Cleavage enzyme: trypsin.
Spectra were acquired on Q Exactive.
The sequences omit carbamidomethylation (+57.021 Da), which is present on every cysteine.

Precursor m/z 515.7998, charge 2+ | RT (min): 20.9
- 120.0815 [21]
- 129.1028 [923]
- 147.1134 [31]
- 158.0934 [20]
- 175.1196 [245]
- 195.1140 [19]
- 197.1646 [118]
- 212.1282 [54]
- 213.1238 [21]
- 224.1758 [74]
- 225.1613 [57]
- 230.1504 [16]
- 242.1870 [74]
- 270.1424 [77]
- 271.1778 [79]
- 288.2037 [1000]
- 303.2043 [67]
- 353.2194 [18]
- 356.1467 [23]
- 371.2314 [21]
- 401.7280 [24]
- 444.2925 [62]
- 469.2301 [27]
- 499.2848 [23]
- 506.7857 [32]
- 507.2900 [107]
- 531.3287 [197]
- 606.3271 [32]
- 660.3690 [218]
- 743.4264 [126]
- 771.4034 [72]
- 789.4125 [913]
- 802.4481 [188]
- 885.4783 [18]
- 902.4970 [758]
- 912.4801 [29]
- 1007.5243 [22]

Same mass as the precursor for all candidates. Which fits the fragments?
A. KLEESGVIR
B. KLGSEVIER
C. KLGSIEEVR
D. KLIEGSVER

Choose A, KLEESGVIR. Matches (b and y ions) = 9 for A, 4 for B, 4 for C and 4 for D.

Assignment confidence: high
Matched peaks:
  158.0934 y1-17
  175.1196 y1
  224.1758 b2-18
  225.1613 b2-17
  242.1870 b2
  271.1778 y2-17
  288.2037 y2
  353.2194 b3-18
  371.2314 b3
  444.2925 y4
  507.2900 parent-17^2+
  531.3287 y5
  660.3690 y6
  771.4034 y7-18
  789.4125 y7
  885.4783 y8-17
  902.4970 y8